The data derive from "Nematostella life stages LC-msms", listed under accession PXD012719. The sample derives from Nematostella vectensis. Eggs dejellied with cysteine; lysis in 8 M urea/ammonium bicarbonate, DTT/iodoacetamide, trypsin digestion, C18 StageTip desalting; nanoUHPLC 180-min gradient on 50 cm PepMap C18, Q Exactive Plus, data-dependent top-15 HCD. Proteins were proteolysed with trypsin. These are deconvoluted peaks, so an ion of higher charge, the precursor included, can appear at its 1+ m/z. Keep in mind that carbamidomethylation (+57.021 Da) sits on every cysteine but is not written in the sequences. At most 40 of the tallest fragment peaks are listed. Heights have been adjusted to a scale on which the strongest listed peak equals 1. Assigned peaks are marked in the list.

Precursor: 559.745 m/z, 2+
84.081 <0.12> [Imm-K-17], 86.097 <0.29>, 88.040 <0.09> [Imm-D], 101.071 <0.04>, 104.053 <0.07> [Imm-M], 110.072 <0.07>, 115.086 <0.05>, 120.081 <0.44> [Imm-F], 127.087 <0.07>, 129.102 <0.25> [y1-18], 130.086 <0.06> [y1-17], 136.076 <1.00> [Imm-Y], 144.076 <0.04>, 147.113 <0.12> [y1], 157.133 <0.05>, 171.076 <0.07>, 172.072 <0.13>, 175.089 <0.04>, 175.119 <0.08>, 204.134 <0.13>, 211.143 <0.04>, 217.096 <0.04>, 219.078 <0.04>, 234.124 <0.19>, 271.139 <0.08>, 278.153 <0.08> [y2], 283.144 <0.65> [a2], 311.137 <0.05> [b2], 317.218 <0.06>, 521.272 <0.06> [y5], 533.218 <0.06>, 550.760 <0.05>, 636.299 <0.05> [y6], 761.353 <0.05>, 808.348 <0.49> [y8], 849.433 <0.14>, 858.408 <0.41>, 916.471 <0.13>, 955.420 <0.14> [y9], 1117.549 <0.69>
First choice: YFGDDGSVMK, confident
Modifications: none
Protein: Protein OSCP1 (NEMVEDRAFT_v1g129196, A7SRX4)
Residues: 208-217
Taxon: Nematostella vectensis
Measured neutral mass: 1117.475 Da
Order not fixed by the main ion series: G3-D4, G6-V8